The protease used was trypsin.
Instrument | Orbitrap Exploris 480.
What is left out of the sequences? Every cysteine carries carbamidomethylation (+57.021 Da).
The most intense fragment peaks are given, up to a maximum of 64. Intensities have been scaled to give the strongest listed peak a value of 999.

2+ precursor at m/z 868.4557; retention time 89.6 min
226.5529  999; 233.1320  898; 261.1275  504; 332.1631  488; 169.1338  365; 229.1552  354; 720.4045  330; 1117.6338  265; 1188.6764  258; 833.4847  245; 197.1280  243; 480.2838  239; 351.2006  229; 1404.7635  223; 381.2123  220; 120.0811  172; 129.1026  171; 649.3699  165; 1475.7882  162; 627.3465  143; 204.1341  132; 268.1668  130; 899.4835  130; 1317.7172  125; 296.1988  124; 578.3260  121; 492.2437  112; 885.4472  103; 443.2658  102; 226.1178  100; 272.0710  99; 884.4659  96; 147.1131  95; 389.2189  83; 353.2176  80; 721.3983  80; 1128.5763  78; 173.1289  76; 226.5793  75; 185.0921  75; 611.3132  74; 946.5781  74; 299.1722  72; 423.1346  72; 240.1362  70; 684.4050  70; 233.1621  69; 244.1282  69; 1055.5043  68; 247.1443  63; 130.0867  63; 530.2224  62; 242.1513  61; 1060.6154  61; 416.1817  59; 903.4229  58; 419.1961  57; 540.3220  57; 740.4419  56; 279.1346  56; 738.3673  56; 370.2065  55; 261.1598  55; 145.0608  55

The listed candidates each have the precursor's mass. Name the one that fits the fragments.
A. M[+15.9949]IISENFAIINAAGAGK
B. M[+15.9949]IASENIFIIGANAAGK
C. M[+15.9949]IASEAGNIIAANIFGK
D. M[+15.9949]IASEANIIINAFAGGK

C. The b and y ion matches total 6 for A, 10 for B, 18 for C and 12 for D.

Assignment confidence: confident, 99%
Fragment matches:
120.0811  Imm-F
129.1026  y1-H2O
130.0867  y1-NH3
147.1131  y1
197.1280  b2-CH4SO
204.1341  y2
233.1320  a2
261.1275  b2
261.1598  int. IF
268.1668  b3-CH4SO
299.1722  int. ANI
332.1631  b3
351.2006  y3
370.2065  int. IAAN
419.1961  b4
530.2224  b5-H2O
578.3260  y5
649.3699  y6
720.4045  y7
833.4847  y8
903.4229  b9
946.5781  y9
1060.6154  y10
1117.6338  y11
1188.6764  y12
1317.7172  y13
1404.7635  y14
1475.7882  y15